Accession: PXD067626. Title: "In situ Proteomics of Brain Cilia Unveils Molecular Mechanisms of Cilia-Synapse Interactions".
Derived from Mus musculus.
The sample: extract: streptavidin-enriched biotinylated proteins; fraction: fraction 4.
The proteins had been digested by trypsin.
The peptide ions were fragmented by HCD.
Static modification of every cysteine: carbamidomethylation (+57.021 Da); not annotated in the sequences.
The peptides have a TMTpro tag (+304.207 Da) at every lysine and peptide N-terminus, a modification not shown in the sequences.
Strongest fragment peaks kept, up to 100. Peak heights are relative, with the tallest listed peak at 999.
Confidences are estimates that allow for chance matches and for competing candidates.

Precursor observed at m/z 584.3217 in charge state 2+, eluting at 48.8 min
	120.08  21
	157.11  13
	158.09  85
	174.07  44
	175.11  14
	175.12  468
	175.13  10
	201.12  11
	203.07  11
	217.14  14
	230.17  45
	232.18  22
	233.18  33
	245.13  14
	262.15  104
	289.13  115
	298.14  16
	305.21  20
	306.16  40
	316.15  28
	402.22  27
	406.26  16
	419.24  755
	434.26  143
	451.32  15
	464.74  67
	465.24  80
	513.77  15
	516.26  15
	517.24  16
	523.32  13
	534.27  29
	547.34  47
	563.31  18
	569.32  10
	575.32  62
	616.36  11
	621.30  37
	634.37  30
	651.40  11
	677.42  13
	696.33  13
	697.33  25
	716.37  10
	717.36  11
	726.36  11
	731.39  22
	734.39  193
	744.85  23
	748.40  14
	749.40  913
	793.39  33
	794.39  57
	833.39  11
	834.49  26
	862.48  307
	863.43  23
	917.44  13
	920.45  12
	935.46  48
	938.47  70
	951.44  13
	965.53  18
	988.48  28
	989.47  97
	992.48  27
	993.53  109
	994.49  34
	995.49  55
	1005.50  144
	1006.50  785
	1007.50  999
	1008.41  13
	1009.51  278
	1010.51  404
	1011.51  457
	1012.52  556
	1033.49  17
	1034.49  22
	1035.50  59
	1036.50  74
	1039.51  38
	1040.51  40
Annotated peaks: 175.12 [y1 +R]; 306.16 [y2 +M]; 419.24 [y3 +I]; 534.27 [y4 +D]; 621.30 [y5 +S]; 734.39 [y6 +L]; 434.26 [b1 +E]; 547.34 [b2 +L]; 634.37 [b3 +S]; 749.40 [b4 +D]; 862.48 [b5 +I]; 993.53 [b6 +M]; 157.11 [y1-18]; 158.09 [y1-17]; 289.13 [y2-17]; 402.22 [y3-17]; 516.26 [y4-18]; 517.24 [y4-17]; 716.37 [y6-18]; 717.36 [y6-17]; 616.36 [b3-18]; 731.39 [b4-18]; 406.26 [a1]; 834.49 [a5]; 965.53 [a6]; 575.32 [prec-18^2+]; 298.14 [LSD-18 internal]; 316.15 [LSD internal]; 305.21 [whole tag]
ID: ELSDIMR
Probability: 99%
Competing matches: none
PTMs: only the fixed ones
Mass error: -0.1 ppm
Matched intensity: 41%
Cleavages seen: 6 of 6
Protein match: Dedicator of cytokinesis protein 9 (Dock9, Q8BIK4)
Location: 2045-2051
Neutral mass: 1166.629 Da